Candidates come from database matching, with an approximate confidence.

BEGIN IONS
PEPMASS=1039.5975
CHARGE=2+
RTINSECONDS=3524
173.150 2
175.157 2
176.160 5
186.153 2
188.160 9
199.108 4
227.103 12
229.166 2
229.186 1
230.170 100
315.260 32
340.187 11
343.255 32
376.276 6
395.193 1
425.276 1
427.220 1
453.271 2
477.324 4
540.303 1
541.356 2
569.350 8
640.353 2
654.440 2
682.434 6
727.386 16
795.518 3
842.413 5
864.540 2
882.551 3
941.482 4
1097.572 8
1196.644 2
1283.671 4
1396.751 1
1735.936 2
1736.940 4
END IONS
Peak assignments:
376.276 y_1+ +K(tmt)
477.324 y_2+ +T
640.353 y_3+ +M(diox)
727.386 y_4+ +S
842.413 y_5+ +D
941.482 y_6+ +V
1097.572 y_8+ +GV
1196.644 y_9+ +V
1283.671 y_10+ +S
1396.751 y_11+ +L
1735.936 y_14+ +PEL
343.255 b_1+ +(tmt)-I
569.350 b_3+ +PE
682.434 b_4+ +L
795.518 b_5+ +L
882.551 b_6+ +S
864.540 b_6-H2O+
315.260 a_1+
541.356 a_3+
654.440 a_4+
199.108 internal-PE-CO
227.103 internal-PE
340.187 internal-PEL
453.271 internal-PELL
540.303 internal-PELLS
230.170 tag ion
1736.940 y_14+ isotope
First choice: (tmt)-IPELLSVGVVDSM(diox)TK(tmt) [90%]
Calculated mass: 2077.1746 Da | Mass error: +2.8 ppm | Backbone bonds with an ion: 12 of 14 | Protein match: Leukocyte elastase inhibitor A (Serpinb1a, Q9D154) | Neutral mass: 2077.180 Da | Residues whose order the peaks leave open: P2-E3, G8-V9

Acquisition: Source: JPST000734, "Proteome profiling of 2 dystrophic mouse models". The sample was prepared from Mus musculus. Sample details: strain: C57BL/6 background; material: tibialis anterior muscle; health: mixed: healthy and Duchenne muscular dystrophy models; time: 16 weeks of age; multiplexed genotypes: wild type, mdx, mdx52 (3 mice each); fraction: IEF fraction 37. Peptides were generated by digestion with trypsin. MS instrument: Q Exactive | fragmentation: HCD.